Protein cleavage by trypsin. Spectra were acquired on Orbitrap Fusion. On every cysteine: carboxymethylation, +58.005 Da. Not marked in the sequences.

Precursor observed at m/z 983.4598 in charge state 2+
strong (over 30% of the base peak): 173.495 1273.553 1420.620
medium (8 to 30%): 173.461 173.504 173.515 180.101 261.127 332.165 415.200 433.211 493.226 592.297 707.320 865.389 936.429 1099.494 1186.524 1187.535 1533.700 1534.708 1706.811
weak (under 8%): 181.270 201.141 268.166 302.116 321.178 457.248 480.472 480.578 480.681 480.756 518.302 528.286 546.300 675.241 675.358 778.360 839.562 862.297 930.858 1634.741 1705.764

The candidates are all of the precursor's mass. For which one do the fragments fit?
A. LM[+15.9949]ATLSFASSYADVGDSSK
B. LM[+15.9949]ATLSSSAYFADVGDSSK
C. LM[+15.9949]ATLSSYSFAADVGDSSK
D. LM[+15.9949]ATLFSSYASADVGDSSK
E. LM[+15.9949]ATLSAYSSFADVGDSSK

D, i.e. LM[+15.9949]ATLFSSYASADVGDSSK.

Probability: 99%
Labelled peaks: 261.127 b(2), 268.166 b(3)-CH4SO, 321.178 y(3), 332.165 b(3), 415.200 b(4)-H2O, 433.211 b(4), 493.226 y(5), 518.302 a(5), 528.286 b(5)-H2O, 546.300 b(5), 592.297 y(6), 675.358 b(6)-H2O, 707.320 y(7), 778.360 y(8), 865.389 y(9), 936.429 y(10), 1099.494 y(11), 1186.524 y(12), 1187.535 y(12) isotope, 1273.553 y(13), 1420.620 y(14), 1533.700 y(15), 1534.708 y(15) isotope, 1634.741 y(16)